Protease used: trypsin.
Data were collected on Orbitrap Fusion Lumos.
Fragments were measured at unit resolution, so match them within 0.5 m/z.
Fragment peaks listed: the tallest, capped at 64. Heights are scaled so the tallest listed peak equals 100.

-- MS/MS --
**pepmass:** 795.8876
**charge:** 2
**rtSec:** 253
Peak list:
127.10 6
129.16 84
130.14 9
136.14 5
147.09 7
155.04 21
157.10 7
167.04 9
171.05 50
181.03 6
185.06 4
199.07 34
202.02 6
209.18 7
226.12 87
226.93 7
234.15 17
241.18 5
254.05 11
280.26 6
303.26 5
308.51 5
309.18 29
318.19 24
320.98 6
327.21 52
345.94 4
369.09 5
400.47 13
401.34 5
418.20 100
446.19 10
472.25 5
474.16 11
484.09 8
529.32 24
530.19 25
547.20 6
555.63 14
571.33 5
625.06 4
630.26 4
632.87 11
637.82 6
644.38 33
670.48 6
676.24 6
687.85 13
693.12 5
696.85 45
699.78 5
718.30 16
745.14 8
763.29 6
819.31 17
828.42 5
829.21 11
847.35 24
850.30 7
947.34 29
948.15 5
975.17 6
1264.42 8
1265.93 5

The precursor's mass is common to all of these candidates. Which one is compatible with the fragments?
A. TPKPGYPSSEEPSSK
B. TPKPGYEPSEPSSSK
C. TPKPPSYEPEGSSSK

The answer is A.

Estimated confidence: 99%
Fragment ions: 418.20 [y4] | 129.16 [y1-H2O] | 327.21 [b3] | 171.05 [a2] | 696.85 [y13++] | 199.07 [b2] | 644.38 [b6] | 947.34 [y9] | 309.18 [b3-H2O] | 530.19 [y5-NH3] | 529.32 [y5-H2O] | 234.15 [y2] | 555.63 [y10++] | 687.85 [y13-H2O++] | 632.87 [y12++] | 474.16 [y9++] | 1264.42 [y12] | 147.09 [y1] | 850.30 [y8] | 676.24 [y6] | 181.03 [b2-H2O] | 547.20 [y5] | 763.29 [y7] | 828.42 [b8] | 136.14 [Imm-Y] | 948.15 [y9 iso1]